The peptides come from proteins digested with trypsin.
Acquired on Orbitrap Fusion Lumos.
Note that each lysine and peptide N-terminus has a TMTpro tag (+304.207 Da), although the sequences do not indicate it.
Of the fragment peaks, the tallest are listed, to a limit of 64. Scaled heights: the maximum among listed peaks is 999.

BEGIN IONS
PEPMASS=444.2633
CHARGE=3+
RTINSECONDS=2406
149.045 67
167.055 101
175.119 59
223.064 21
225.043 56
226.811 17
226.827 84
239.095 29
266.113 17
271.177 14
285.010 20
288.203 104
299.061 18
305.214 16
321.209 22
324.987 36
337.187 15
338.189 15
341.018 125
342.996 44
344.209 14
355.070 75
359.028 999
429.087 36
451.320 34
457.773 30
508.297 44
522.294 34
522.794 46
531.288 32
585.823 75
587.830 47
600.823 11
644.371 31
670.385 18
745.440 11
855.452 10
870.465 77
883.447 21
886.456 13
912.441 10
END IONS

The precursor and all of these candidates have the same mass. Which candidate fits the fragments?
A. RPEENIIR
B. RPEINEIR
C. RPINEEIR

The answer is RPEINEIR, option B. Matching the b and y ions to the spectrum gives 6 for A, 8 for B and 5 for C.

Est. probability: 99%
Explained peaks:
* 288.20 = y2
* 870.47 = y7
* 175.12 = y1
* 522.29 = b6++
* 531.29 = y4
* 644.37 = y5
* 457.77 = b5++
* 670.39 = b3-NH3
* 305.21 = cleaved tag
* 271.18 = y2-NH3
* 344.21 = b3++